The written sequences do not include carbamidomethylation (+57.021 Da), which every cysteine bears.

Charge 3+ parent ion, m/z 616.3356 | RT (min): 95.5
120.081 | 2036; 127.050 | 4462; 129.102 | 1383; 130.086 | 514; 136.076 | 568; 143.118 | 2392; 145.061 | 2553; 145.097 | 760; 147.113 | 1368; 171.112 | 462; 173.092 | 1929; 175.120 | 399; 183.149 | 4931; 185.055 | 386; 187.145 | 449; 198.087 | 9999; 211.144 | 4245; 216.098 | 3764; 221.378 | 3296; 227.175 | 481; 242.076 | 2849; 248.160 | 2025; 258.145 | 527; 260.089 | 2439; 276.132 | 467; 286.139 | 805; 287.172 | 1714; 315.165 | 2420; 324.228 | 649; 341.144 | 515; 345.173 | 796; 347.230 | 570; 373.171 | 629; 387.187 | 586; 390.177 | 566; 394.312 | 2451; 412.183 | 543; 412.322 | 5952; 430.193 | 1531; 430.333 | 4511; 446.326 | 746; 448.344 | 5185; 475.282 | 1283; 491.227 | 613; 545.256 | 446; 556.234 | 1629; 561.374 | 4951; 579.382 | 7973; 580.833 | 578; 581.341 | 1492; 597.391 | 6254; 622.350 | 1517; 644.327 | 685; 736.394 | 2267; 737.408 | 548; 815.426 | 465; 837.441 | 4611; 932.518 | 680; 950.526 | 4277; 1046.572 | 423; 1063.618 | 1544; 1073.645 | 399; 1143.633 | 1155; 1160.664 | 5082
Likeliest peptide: (+43.01)-TAVDSGIPLLTNFQVTK
Conf.: 0.99
Calculated monoisotopic mass: 1845.9836 Da
Error: +0.7 ppm
From protein: Carbamoyl-phosphate synthase [ammonia], mitochondrial (CPS1, P31327)
Position in protein: 1455-1471
Organism: Homo sapiens
Measured neutral mass: 1845.985 Da
Stretches of unproven order: S5-I7
Fragment annotation: 120.081: imm(F), 129.102: y1-H2O, 130.086: y1-NH3, 143.118: AV-CO internal, 145.061: b1, 147.113: y1, 171.112: AV internal, 183.149: IP-CO internal, 198.087: b2-H2O, 211.144: IP internal, 216.098: b2, 227.175: LL internal, 242.076: DSG-H2O internal, 248.160: y2, 258.145: SGI internal, 260.089: DSG internal, 276.132: FQ internal, 286.139: AVD internal, 287.172: a3, 315.165: b3, 324.228: IPL internal, 347.230: y3, 373.171: AVDS internal, 390.177: NFQ internal, 412.183: b4-H2O, 430.193: b4, 475.282: y4, 491.227: TNFQ internal, 556.234: b6-H2O, 580.833: y10^2, 622.350: y5, 736.394: y6, 837.441: y7, 932.518: y8-H2O, 950.526: y8, 1046.572: y9-NH3, 1063.618: y9, 1143.633: y10-NH3, 1160.664: y10

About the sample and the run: Taxon: Homo sapiens. Sample details: material: liver tissue; method: LC-MS/MS, Q Exactive HF. Proteins were cut into peptides with trypsin. MS/MS fragmentation: HCD.